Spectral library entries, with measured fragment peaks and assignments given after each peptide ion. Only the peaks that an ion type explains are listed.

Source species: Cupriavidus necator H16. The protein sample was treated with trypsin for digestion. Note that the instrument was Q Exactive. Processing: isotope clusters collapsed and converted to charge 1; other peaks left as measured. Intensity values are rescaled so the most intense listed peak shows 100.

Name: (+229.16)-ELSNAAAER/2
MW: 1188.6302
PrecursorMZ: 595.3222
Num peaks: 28
102.056 2 immonium E
112.088 4 immonium R-NH3
157.109 1 y1-H2O
158.093 5 y1-NH3
175.120 27 y1
230.171 22 cleaved tag
273.121 3 SNA internal
287.136 3 y2-NH3
331.219 6 a1
358.174 3 y3-NH3
359.214 11 b1
375.200 2 y3
444.301 2 a2
446.237 2 y4
472.297 5 b2
517.275 2 y5
559.330 3 b3
614.292 1 y6-NH3
631.317 2 y6
673.373 13 b4
716.414 2 a5
718.349 5 y7
744.410 16 b5
787.455 2 a6
815.447 12 b6
831.432 9 y8
886.484 6 b7
1189.640 100 prec
Confidence in the match: 99%

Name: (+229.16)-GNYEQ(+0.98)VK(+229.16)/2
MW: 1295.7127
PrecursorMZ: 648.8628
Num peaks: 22
136.077 3 immonium Y
230.172 34 cleaved tag
259.199 1 a1
287.193 4 b1
373.242 2 a2
376.278 18 y1
401.237 3 b2
475.346 7 y2
497.260 3 y6-NH3²⁺
536.305 4 a3
564.295 2 b3
604.388 4 y3
665.349 2 a4
693.344 3 b4
733.434 3 y4
794.389 5 a5
822.385 13 b5
893.458 2 a6
896.499 3 y5
921.453 6 b6
1010.537 1 y6
1296.722 100 prec
Confidence in the match: 99%

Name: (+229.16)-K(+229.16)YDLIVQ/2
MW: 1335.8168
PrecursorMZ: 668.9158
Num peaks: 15
101.072 5 immonium Q
136.077 18 immonium Y
147.077 36 y1
229.120 4 y2-NH3
230.172 52 cleaved tag
246.147 14 y2
587.430 5 b1
750.496 4 b2
865.521 27 b3
950.613 12 a4
978.607 100 b4
1063.696 41 a5
1091.692 73 b5
1162.762 5 a6
1190.759 19 b6
Confidence in the match: 95%

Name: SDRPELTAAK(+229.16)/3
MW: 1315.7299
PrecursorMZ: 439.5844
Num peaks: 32
102.056 6 immonium E
112.088 9 immonium R-NH3
115.087 15 AA-CO internal
143.082 6 AA internal
145.098 17 TA-CO internal
155.082 2 TA-H2O internal
173.093 8 TA internal
175.072 3 a2
199.108 5 PE-CO internal
203.067 4 b2
224.161 2 y2²⁺
227.104 9 PE internal
230.171 47 cleaved tag
254.162 5 RP internal
331.174 3 a3
342.142 4 b3-NH3
359.169 21 b3
376.277 100 y1
383.205 4 RPE internal
447.314 89 y2
456.221 3 b4
518.351 41 y3
557.269 18 a5
585.264 64 b5
619.398 11 y4
670.353 20 a6
698.348 19 b6
771.401 7 a7
781.384 21 b7-H2O
799.396 10 b7
842.437 5 a8
870.432 3 b8
Confidence in the match: 99%